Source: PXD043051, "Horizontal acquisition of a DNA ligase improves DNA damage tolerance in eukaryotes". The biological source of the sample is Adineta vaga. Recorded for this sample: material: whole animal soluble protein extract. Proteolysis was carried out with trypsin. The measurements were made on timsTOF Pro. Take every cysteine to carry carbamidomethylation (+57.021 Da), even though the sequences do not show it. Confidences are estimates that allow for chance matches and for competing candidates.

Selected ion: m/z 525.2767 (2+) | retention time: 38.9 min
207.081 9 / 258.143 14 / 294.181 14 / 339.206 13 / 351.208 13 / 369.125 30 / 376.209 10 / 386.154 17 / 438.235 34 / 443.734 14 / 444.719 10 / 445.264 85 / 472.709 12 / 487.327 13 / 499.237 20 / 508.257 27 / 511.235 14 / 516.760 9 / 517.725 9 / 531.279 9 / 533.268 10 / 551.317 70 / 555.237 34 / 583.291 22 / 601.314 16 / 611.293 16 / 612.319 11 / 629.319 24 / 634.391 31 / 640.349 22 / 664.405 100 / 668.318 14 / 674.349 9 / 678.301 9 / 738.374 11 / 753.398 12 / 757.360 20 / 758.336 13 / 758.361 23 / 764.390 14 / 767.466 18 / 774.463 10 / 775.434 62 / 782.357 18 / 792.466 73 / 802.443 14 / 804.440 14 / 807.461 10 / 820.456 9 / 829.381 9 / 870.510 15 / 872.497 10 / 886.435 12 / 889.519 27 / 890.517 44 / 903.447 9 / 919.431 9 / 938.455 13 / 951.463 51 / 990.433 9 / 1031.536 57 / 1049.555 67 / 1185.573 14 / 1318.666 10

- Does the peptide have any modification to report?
  No reportable modification.

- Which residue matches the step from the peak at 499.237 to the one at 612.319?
  They sit 113.082 apart, and that matches leucine or isoleucine (L/I) (residue mass 113.084).

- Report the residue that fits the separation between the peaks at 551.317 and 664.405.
  Peak-to-peak difference 113.088; matches leucine or isoleucine (L/I), residue mass 113.084.

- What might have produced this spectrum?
  CPQIISGFK
Est. probability: 99%
Close rivals: n/a

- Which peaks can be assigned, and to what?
  664.405 y6+; 445.264 y8++; 792.466 y7+; 551.317 y5+; 1049.555 p+; 775.434 y7-NH3+; 438.235 y4+; 369.125 b3-NH3+; 889.519 y8+; 499.237 b4+; 386.154 b3+; 294.181 y2+; 339.206 int PQI; 351.208 y3+; 886.435 b8-NH3+; 738.374 b7-H2O+; 612.319 b5+; 872.497 y8-NH3+; 774.463 y7-H2O+; 516.760 p-NH3++; 903.447 b8+

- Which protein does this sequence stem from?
  J domain-containing protein (XAT740_LOCUS7643, A0A813Z4B3, Adineta ricciae), residues 2231 to 2239; number of other genes with the same peptide: 9.

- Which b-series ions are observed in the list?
  b3, b4, b5 and b8.

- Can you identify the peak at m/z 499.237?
  For m/z 499.237, the assignment is b4+: the first 4 residues (CPQI), charge 1+.